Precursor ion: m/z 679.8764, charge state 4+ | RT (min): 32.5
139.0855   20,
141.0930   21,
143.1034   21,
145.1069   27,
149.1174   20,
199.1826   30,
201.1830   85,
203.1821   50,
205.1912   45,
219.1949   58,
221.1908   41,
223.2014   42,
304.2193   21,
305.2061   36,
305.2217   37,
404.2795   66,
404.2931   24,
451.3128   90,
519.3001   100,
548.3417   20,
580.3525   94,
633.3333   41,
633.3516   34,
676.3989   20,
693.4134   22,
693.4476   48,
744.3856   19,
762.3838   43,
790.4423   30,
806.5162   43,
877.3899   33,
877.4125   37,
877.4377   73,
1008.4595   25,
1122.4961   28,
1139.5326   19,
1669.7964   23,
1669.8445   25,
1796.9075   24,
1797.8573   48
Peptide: [+304.2054]-VDNEDMNK[+304.2054]DQILLEK[+304.2054], 0.99
Theoretical neutral mass: 2715.4881 Da
Mass error: -4.3 ppm
Backbone bonds with an ion: 13 of 14
Protein match: Septin (SEPTIN2, A0ABI7XG04)
Position in protein: 354-368
Organism: Felis catus
Measured neutral mass: 2715.476 Da
Residues the ladder does not order: K8-D9
Fragment assignments:
404.2795	b(1)
451.3128	y(1)
519.3001	b(2)
580.3525	y(2)
633.3516	b(3)
676.3989	y(3)-NH3
693.4476	y(3)
744.3856	b(4)-H2O
762.3838	b(4)
806.5162	y(4)
877.4125	b(5)
1008.4595	b(6)
1122.4961	b(7)
1669.8445	b(9)
1797.8573	b(10)

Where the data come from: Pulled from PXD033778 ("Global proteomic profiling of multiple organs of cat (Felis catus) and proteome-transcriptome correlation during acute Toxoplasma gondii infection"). The sample comes from Felis catus. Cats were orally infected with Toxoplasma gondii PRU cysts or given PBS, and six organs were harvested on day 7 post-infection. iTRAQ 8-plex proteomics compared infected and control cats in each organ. The peptides result from digestion with trypsin. Spectra from TripleTOF 5600.